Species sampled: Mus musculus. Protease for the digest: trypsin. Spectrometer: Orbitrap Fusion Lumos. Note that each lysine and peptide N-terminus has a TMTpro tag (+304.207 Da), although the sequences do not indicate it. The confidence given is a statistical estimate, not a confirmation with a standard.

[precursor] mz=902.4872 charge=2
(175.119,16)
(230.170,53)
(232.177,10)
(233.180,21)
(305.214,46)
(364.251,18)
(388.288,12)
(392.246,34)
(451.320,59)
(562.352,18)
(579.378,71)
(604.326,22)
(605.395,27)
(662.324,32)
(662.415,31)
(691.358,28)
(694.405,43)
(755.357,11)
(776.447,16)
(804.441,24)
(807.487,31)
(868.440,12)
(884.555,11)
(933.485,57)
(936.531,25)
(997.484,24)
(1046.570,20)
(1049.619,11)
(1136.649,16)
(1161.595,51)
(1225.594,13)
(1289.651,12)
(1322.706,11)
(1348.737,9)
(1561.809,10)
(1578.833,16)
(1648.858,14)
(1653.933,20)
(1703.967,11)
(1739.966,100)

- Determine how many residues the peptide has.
  A total of 10 residues.

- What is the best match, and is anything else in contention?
  SM[Oxidation]ESIEIDQK (prob. 99%)

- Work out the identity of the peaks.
  305.214 intact tag; 364.251 a1; 392.246 b1; 451.320 y1; 562.352 y2-NH3; 579.378 y2; 604.326 b3-CH4SO; 691.358 b4-CH4SO; 694.405 y3; 755.357 b4; 804.441 b5-CH4SO; 807.487 y4; 868.440 b5; 933.485 b6-CH4SO; 936.531 y5; 997.484 b6; 1046.570 b7-CH4SO; 1049.619 y6; 1136.649 y7; 1161.595 b8-CH4SO; 1225.594 b8; 1289.651 b9-CH4SO